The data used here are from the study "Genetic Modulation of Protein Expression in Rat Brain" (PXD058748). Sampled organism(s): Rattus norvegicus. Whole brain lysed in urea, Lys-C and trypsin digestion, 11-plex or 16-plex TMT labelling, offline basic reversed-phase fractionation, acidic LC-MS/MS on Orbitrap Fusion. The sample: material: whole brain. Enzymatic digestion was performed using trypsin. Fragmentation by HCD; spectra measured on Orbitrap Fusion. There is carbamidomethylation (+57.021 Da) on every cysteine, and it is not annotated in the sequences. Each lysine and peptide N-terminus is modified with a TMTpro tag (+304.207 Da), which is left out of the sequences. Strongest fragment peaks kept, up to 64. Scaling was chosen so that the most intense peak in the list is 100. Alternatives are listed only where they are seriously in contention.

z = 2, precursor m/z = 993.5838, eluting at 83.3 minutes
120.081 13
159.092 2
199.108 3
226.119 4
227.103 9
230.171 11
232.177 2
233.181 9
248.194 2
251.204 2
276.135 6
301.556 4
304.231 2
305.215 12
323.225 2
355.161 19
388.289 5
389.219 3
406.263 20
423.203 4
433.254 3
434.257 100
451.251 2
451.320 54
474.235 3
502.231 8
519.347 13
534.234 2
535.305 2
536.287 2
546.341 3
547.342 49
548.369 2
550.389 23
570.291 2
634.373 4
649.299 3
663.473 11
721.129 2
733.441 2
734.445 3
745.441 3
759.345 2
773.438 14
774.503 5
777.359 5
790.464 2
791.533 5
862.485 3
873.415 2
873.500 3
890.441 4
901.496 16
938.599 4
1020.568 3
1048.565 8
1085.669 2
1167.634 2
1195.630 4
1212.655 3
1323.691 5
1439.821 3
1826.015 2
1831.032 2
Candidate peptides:
  ELPEQFFQLVK: very strong, 99%
PTMs: only the fixed ones
Elemental formula: C82[13C]14H150N16[15N]4O24
Error: +2.4 ppm
Share of listed intensity explained: 82%
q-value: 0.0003
From protein: Leucine-rich repeat-containing protein 1 (Lrrc1, G3V6R4)
Species: Rattus norvegicus
Explained peaks:
120.081 13 imm. F
159.092 2 ?
199.108 3 PE-CO internal
226.119 4 ?
227.103 9 PE internal
230.171 11 ?
232.177 2 ?
233.181 9 ?
248.194 2 ?
251.204 2 ?
276.135 6 QF internal
301.556 4 ?
304.231 2 ?
305.215 12 tag ion
323.225 2 ?
355.161 19 PEQ internal
388.289 5 ?
389.219 3 FQL internal
406.263 20 a1
423.203 4 QFF internal
433.254 3 ?
434.257 100 b1
451.251 2 ?
451.320 54 y1
474.235 3 ?
502.231 8 PEQF internal
519.347 13 a2
534.234 2 ?
535.305 2 ?
536.287 2 FFQL internal
546.341 3 ?
547.342 49 b2
548.369 2 ?
550.389 23 y2
570.291 2 ?
634.373 4 ?
649.299 3 PEQFF internal
663.473 11 y3
721.129 2 ?
733.441 2 ?
734.445 3 ?
745.441 3 a4
759.345 2 ?
773.438 14 b4
774.503 5 y4-NH3
777.359 5 PEQFFQ internal
790.464 2 ?
791.533 5 y4
862.485 3 ?
873.415 2 ?
873.500 3 a5
890.441 4 ?
901.496 16 b5
938.599 4 y5
1020.568 3 a6
1048.565 8 b6
1085.669 2 y6
1167.634 2 a7
1195.630 4 b7
1212.655 3 ?
1323.691 5 b8
1439.821 3 y9
1826.015 2 ?
1831.032 2 ?